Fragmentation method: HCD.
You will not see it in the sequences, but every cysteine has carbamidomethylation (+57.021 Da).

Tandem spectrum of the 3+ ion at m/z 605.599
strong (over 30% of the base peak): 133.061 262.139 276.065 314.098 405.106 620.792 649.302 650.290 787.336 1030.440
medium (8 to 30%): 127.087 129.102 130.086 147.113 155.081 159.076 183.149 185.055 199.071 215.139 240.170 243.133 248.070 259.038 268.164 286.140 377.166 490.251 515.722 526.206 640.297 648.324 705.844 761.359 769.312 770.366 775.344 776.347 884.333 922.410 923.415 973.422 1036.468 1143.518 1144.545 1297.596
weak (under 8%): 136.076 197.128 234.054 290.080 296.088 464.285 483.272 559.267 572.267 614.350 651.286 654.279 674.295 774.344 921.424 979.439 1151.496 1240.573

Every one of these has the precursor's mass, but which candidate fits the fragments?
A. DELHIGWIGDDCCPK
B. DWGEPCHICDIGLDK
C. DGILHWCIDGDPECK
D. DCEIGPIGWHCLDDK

D, which is DCEIGPIGWHCLDDK.

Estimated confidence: 99%
Identified fragments: y1 147.113, y2 262.139, y3 377.166, y4 490.251, y6 787.336, y7 973.422, y8 1030.440, y8^2+ 515.722, y9 1143.518, y9^2+ 572.267, y10 1240.573, y10^2+ 620.792, y11 1297.596, y11^2+ 649.302, y12^2+ 705.844, y13^2+ 770.366, b2 276.065, b3 405.106, y1-H2O 129.102, y1-NH3 130.086, y11-H2O^2+ 640.297, y13-H2O^2+ 761.359, a2 248.070, internal GP-CO 127.087, internal GP 155.081, internal EI-CO 215.139, internal EI 243.133, internal IGP 268.164, internal CE 290.080, internal HCLD 526.206